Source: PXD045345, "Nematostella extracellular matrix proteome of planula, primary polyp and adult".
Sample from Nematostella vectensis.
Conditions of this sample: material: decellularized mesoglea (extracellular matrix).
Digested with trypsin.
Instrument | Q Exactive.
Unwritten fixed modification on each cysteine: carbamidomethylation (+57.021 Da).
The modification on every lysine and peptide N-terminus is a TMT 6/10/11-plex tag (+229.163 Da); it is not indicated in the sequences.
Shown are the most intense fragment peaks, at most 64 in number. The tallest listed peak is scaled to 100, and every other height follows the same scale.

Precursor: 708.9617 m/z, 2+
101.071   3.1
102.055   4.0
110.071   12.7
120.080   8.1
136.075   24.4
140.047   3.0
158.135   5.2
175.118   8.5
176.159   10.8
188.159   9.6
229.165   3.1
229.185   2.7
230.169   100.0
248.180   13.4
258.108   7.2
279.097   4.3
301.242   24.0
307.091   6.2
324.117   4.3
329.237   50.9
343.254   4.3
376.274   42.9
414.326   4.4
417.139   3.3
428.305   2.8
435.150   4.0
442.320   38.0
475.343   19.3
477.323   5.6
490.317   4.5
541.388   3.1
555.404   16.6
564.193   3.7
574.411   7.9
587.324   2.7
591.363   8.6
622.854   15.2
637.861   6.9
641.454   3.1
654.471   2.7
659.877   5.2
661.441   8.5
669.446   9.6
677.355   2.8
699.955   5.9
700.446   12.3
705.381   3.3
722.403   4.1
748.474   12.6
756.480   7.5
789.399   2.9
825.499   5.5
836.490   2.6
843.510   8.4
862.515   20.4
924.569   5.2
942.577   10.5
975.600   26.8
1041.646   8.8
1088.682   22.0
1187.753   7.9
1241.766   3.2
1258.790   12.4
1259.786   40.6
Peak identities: y1 +K (376.274), y2 +V (475.343), y3 +V (574.411), y4 +S (661.441), y5 +S (748.474), y6 +N (862.515), y7 +L (975.600), y8 +I (1088.682), b1 +V (329.237), b2 +I (442.320), b3 +L (555.404), b4 +N (669.446), b5 +S (756.480), b6 +S (843.510), b7 +V (942.577), b8 +V (1041.646), b6-H2O (825.499), b7-H2O (924.569), a1 (301.242), a2 (414.326), a4 (641.454), p-H2O 2+ (699.955), p-NH3 2+ (700.446), whole tag (230.169)
Putative peptide: VILNSSVVK
Confidence: 0.99
Modified residues: only the fixed ones
Calculated mass: 1415.9117 Da
Intensity explained: 62%
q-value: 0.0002
Species: Nematostella vectensis
Observed mass: 1415.909 Da
Residues whose order the peaks leave open: none